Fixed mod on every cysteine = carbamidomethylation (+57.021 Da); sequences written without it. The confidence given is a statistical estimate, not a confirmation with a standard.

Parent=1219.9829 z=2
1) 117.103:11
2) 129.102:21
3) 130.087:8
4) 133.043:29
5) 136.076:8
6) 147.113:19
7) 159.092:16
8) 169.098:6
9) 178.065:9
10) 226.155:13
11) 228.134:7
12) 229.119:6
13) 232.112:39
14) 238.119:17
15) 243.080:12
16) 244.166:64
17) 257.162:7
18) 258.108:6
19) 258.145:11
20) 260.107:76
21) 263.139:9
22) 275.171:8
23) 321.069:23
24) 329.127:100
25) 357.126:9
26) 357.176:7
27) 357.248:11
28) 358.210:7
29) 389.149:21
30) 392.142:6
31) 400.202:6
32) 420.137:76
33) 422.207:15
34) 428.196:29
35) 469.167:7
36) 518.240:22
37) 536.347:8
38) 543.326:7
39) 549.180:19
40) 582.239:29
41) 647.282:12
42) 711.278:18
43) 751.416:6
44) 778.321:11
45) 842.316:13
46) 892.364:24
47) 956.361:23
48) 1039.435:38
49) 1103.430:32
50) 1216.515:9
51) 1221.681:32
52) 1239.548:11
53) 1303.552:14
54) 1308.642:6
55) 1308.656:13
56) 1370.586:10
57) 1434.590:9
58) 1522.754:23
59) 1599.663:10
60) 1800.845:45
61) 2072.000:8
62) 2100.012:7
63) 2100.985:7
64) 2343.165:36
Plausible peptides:
1) VCCVEQNDMSIFNMECM(ox)QK, probability 0.98
Chemical formula: C96H155N27O35S6
Precursor error: +0.4 ppm
Matched intensity: 54%
Backbone bonds with an ion: 13 of 18
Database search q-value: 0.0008
Order not fixed by the main ion series: V1-C2, V4-D8
Peaks accounted for:
1) 117.103:11 (none)
2) 129.102:21 (y1-H2O)
3) 130.087:8 (y1-NH3)
4) 133.043:29 (immonium C(cam))
5) 136.076:8 (none)
6) 147.113:19 (y1)
7) 159.092:16 (none)
8) 169.098:6 (none)
9) 178.065:9 (none)
10) 226.155:13 (none)
11) 228.134:7 (none)
12) 229.119:6 (none)
13) 232.112:39 (a2)
14) 238.119:17 (none)
15) 243.080:12 (none)
16) 244.166:64 (none)
17) 257.162:7 (y2-H2O)
18) 258.108:6 (none)
19) 258.145:11 (y2-NH3)
20) 260.107:76 (b2)
21) 263.139:9 (none)
22) 275.171:8 (y2)
23) 321.069:23 (none)
24) 329.127:100 (none)
25) 357.126:9 (none)
26) 357.176:7 (int(VEQ))
27) 357.248:11 (none)
28) 358.210:7 (y3-CH4SO)
29) 389.149:21 (int(CVE))
30) 392.142:6 (a3)
31) 400.202:6 (none)
32) 420.137:76 (b3)
33) 422.207:15 (y3)
34) 428.196:29 (none)
35) 469.167:7 (none)
36) 518.240:22 (y4-CH4SO)
37) 536.347:8 (none)
38) 543.326:7 (none)
39) 549.180:19 (int(CCVE))
40) 582.239:29 (y4)
41) 647.282:12 (y5-CH4SO)
42) 711.278:18 (y5)
43) 751.416:6 (none)
44) 778.321:11 (y6-CH4SO)
45) 842.316:13 (y6)
46) 892.364:24 (y7-CH4SO)
47) 956.361:23 (y7)
48) 1039.435:38 (y8-CH4SO)
49) 1103.430:32 (y8)
50) 1216.515:9 (y9)
51) 1221.681:32 (none)
52) 1239.548:11 (y10-CH4SO)
53) 1303.552:14 (y10)
54) 1308.642:6 (none)
55) 1308.656:13 (none)
56) 1370.586:10 (y11-CH4SO)
57) 1434.590:9 (y11)
58) 1522.754:23 (none)
59) 1599.663:10 (y13-CH4SO)
60) 1800.845:45 (none)
61) 2072.000:8 (none)
62) 2100.012:7 (none)
63) 2100.985:7 (none)
64) 2343.165:36 (none)

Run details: Species in the dataset: Spodoptera frugiperda and Trichoplusia ni. Digestion of the proteins employed trypsin. Fragment m/z values are singly charged equivalents where a charge could be assigned, and as recorded otherwise.